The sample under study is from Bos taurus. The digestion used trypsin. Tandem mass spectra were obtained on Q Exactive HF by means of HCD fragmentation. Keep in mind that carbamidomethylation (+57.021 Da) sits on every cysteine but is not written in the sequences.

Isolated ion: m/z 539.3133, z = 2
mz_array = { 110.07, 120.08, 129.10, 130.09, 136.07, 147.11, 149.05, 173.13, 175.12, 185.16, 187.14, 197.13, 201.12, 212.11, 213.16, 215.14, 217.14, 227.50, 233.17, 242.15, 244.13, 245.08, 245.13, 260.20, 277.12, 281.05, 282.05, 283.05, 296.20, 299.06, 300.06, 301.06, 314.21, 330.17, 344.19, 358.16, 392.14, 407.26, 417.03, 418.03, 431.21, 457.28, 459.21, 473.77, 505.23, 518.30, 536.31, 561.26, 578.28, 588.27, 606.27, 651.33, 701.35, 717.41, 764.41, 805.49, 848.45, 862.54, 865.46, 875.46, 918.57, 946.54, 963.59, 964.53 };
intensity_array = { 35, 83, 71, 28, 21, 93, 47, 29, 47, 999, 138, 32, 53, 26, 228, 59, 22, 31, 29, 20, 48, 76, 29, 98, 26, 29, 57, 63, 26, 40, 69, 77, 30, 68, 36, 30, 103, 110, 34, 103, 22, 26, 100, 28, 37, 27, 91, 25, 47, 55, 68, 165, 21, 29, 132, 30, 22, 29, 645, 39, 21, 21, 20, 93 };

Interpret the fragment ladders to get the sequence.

The 2+ precursor at m/z 539.3133 corresponds to a neutral mass of 1076.612 Da.

The y series is read from the C-terminus and starts from water plus a proton (19.018):
y1 147.11: +128.09 = K
y2 260.20: +113.09 = L/I
y3 407.26: +147.06 = F
y4 536.31: +129.05 = E
y5 651.33: +115.02 = D
y6 764.41: +113.08 = L/I
y7 865.46: +101.05 = T
y8 964.53: +99.07 = V
MH+ minus the last y ion: 113.09 = L/I

b-ion series, N-terminus onward, starting at 1.007 (a proton):
b2 213.16: +212.15 = a gap consistent with L/I + V
b3 314.21: +101.05 = T

The matching sequence is LVTLDEFLK, which has a calculated mass of 1076.612 Da. These steps cannot tell L from I.

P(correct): 0.99
Peak identities: 120.08 is imm. F; 129.10 is y1-H2O; 130.09 is y1-NH3; 147.11 is y1; 173.13 is int VT-CO; 185.16 is a2; 187.14 is int TL-CO; 197.13 is int TL-H2O; 201.12 is int VT; 213.16 is b2; 215.14 is int TL; 245.08 is int DE; 260.20 is y2; 277.12 is int EF; 296.20 is b3-H2O; 314.21 is b3; 330.17 is int TLD; 358.16 is int LDE; 392.14 is int DEF; 407.26 is y3; 459.21 is int TLDE; 473.77 is y8-H2O++; 505.23 is int LDEF; 518.30 is y4-H2O; 536.31 is y4; 651.33 is y5; 764.41 is y6; 865.46 is y7; 964.53 is y8